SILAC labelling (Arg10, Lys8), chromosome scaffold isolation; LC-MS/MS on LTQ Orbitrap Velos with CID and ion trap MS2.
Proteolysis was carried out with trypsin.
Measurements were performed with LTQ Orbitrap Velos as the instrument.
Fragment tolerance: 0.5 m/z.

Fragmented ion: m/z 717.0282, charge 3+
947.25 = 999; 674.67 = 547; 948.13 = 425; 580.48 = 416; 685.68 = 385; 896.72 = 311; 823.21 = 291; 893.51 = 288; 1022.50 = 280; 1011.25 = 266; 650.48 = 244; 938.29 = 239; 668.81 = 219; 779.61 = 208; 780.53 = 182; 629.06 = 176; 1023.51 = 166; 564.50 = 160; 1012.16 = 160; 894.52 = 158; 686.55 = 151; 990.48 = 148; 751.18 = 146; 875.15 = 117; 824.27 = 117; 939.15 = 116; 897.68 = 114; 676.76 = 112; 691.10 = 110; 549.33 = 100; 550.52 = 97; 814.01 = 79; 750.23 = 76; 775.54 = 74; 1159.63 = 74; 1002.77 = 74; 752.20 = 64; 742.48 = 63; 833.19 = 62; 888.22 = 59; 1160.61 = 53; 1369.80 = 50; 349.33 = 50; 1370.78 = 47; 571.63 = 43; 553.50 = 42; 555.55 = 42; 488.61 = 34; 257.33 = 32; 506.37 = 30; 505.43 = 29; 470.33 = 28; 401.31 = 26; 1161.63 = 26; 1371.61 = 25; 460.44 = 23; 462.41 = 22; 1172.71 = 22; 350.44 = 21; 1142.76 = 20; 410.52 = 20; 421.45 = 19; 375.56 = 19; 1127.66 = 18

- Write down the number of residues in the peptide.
  19 residues in total.

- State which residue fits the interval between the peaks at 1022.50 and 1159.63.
  Spacing 137.13 -> histidine (H), residue mass 137.06.

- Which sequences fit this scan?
  KKTFSGMPIHENETSISSR
Confidence: high, 99%
Next best: none in contention

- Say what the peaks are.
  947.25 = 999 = y(17)++; 674.67 = 547 = y(18)+++; 948.13 = 425 = unknown; 580.48 = 416 = y(10)++; 685.68 = 385 = y(12)++; 896.72 = 311 = y(16)++; 823.21 = 291 = y(15)++; 893.51 = 288 = y(8); 1022.50 = 280 = y(9); 1011.25 = 266 = y(18)++; 650.48 = 244 = y(6); 938.29 = 239 = y(17)-H2O++; 668.81 = 219 = unknown; 779.61 = 208 = y(7) or y(14)++; 780.53 = 182 = unknown; 629.06 = 176 = b(11)++; 1023.51 = 166 = y(9) 13C; 564.50 = 160 = b(10)++; 1012.16 = 160 = unknown; 894.52 = 158 = y(8) 13C; 686.55 = 151 = unknown; 990.48 = 148 = b(9); 751.18 = 146 = y(13)++; 875.15 = 117 = unknown; 824.27 = 117 = unknown; 939.15 = 116 = unknown; 897.68 = 114 = unknown; 676.76 = 112 = unknown; 691.10 = 110 = unknown; 549.33 = 100 = y(5); 550.52 = 97 = unknown; 814.01 = 79 = y(15)-H2O++; 750.23 = 76 = unknown; 775.54 = 74 = unknown; 1159.63 = 74 = y(10); 1002.77 = 74 = unknown; 752.20 = 64 = unknown; 742.48 = 63 = unknown; 833.19 = 62 = unknown; 888.22 = 59 = unknown; 1160.61 = 53 = y(10) 13C; 1369.80 = 50 = y(12); 349.33 = 50 = y(3); 1370.78 = 47 = unknown; 571.63 = 43 = unknown; 553.50 = 42 = unknown; 555.55 = 42 = b(10)-H2O++; 488.61 = 34 = unknown; 257.33 = 32 = b(2); 506.37 = 30 = unknown; 505.43 = 29 = b(4); 470.33 = 28 = unknown; 401.31 = 26 = unknown; 1161.63 = 26 = unknown; 1371.61 = 25 = unknown; 460.44 = 23 = unknown; 462.41 = 22 = y(4); 1172.71 = 22 = unknown; 350.44 = 21 = unknown; 1142.76 = 20 = unknown; 410.52 = 20 = unknown; 421.45 = 19 = unknown; 375.56 = 19 = unknown; 1127.66 = 18 = b(10)

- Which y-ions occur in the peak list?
  y3, y4, y5, y6, y8, y9, y10, y12, y13, y15, y16, y17 and y18.

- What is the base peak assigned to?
  That's y(17)++ at m/z 947.25, in other words the last 17 residues (TFSGMPIHENETSISSR), charge 2+.

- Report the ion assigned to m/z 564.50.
  Peak at m/z 564.50, assigned b(10)++: the first 10 residues (KKTFSGMPIH), charge 2+.

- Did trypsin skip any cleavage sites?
  2: after K1 and K2.